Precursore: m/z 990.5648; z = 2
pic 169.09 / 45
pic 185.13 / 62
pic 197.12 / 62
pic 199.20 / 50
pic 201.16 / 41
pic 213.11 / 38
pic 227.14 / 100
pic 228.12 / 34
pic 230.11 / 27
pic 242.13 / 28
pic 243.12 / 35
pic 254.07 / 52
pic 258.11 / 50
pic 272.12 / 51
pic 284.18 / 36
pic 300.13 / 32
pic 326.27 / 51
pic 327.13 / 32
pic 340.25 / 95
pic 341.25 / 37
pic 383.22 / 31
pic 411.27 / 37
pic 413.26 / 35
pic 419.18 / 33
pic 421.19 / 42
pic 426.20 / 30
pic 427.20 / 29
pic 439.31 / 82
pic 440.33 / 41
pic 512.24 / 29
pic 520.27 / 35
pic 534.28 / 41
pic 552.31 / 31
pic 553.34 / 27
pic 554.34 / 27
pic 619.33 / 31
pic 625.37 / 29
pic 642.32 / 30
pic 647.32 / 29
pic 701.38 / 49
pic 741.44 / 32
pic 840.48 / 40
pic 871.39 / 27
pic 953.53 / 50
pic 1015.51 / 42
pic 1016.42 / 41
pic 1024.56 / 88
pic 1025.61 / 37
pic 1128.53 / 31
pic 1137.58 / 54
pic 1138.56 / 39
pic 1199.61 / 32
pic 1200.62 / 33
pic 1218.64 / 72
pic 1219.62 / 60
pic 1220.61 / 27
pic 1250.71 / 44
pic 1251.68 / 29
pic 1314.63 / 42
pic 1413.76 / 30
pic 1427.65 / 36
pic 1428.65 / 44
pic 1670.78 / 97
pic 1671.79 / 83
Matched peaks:
185.13  y_1 +R[Label:13C(6)15N(4)]
272.12  y_2 +S
642.32  y_6
741.44  y_7 +V
840.48  y_8 +V
953.53  y_9 +L
1024.56  y_10 +A
1137.58  y_11 +I
1250.71  y_12 +L
1413.76  y_13 +Y
1670.78  y_15 +PC[Carbamidomethyl]
197.12  b_2 +VP
625.37  y_6-NH3
169.09  a_2
1025.61  y_10 13C
1138.56  y_11 13C
1251.68  y_12 13C
1671.79  y_15 13C
First choice: VPIPC[Carbamidomethyl]YLIALVVGALESR[Label:13C(6)15N(4)], probability 0.99
Calculated mass: 1979.1153 Da | Precursor error: -0.1 ppm | Bonds covered: 12 of 17 | Taxon: Homo sapiens | Residues the ladder does not order: V1-P2, P4-C5, G13-E16

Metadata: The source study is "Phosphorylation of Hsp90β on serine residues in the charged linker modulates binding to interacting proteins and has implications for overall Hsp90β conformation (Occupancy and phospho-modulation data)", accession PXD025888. Species sampled: Homo sapiens. Acquired on Orbitrap Fusion. Fragment masses are of low resolution, good to about 0.5 m/z.